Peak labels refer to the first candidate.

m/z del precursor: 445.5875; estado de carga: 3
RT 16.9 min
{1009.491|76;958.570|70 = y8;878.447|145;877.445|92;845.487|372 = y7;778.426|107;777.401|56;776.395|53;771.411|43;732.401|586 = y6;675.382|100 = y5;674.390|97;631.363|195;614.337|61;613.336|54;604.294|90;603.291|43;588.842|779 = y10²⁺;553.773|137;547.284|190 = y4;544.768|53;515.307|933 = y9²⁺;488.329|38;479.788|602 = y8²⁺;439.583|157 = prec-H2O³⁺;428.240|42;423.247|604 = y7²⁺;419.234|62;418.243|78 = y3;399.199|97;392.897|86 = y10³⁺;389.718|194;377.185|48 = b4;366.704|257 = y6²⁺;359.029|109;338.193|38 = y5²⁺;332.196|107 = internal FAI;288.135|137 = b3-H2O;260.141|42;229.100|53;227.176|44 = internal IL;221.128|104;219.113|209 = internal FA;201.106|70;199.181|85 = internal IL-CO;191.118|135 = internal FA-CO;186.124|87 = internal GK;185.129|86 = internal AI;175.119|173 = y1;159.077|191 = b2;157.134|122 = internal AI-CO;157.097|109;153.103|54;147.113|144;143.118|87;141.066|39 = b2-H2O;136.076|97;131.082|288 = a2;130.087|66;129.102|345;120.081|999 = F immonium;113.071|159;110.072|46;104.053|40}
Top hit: GTFAILGKEKDR
Chance of being right: 99%
Mods: none
Molecular formula: C59H99N17O18
Calculated mass: 1333.7354 Da
Protein: Type 2 DNA topoisomerase 6 subunit A (top6A, Q6LXB5)
Protein's organism: Methanococcus maripaludis
Precursor neutral mass: 1333.741 Da
Residues whose order the peaks leave open: G1-T2, K10-D11

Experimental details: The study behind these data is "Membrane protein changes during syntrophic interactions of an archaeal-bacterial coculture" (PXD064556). The study covers Nitratidesulfovibrio vulgaris str. Hildenborough and Methanococcus maripaludis S2. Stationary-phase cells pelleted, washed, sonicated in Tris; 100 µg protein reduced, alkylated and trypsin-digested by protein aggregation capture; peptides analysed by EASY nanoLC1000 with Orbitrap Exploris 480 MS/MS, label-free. Recorded for this sample: treatment: monoculture; material: whole cells; medium: CCMA medium, anaerobic, 37 °C; time: stationary phase. Protease for the digest: trypsin. How were the spectra acquired? On Orbitrap Exploris 480, using HCD.